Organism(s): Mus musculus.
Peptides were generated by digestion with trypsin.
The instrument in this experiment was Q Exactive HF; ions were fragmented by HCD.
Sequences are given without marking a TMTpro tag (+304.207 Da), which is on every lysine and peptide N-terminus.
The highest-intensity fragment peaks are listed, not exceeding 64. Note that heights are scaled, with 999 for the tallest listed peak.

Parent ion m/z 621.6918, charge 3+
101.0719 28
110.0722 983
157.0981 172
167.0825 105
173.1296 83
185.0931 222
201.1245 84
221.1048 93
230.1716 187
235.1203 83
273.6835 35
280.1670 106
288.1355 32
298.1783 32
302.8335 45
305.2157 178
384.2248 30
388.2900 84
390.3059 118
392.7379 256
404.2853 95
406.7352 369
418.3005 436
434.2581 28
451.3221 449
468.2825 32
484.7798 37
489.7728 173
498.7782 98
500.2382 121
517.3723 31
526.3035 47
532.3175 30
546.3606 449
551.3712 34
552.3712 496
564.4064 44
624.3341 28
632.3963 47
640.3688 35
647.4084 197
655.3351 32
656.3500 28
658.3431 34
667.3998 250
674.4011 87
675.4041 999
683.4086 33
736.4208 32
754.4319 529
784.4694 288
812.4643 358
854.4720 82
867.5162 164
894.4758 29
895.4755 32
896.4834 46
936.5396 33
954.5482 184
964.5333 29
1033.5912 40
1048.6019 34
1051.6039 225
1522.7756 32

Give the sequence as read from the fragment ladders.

Precursor m/z 621.6918 at 3+ works out to 1862.054 Da neutral mass.

y series from the C-terminal end, starting value H2O + H+ (19.018):
y1 451.3221: +432.3043 = K(+304.21)
y2 552.3712: +101.0491 = T
y3 667.3998: +115.0286 = D
y4 754.4319: +87.0321 = S
y5 867.5162: +113.0843 = L/I
y6 954.5482: +87.0320 = S
y7 1051.6039: +97.0557 = P
Subtracting the last y ion from MH+: 811.46 = unidentified residues

b series (read from the N-terminus; start 1.007, a proton):
b1 418.3005: +417.2932 = L/I with the terminal +304.21
b2 546.3606: +128.0601 = Q
b3 675.4041: +129.0435 = E
b4 812.4643: +137.0602 = H

The match is the peptide IQEHPSLSDTK. Its calculated mass is 1862.039 Da. The mass differences alone cannot distinguish L from I.

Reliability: near certain
Peak labels:
451.3221 y1
552.3712 y2
667.3998 y3
754.4319 y4
867.5162 y5
434.2581 y5^2
954.5482 y6
1051.6039 y7
526.3035 y7^2
418.3005 b1
546.3606 b2
675.4041 b3
812.4643 b4
406.7352 b4^2
498.7782 b6^2
656.3500 b9^2
736.4208 y4-H2O
936.5396 y6-H2O
1033.5912 y7-H2O
489.7728 b6-H2O^2
390.3059 a1
647.4084 a3
784.4694 a4
157.0981 int PS-CO
167.0825 int PS-H2O
173.1296 int SL-CO
185.0931 int PS
201.1245 int SL
235.1203 int HP
280.1670 int PSL-H2O
298.1783 int PSL
500.2382 int PSLSD
101.0719 Imm-Q
110.0722 Imm-H
305.2157 intact tag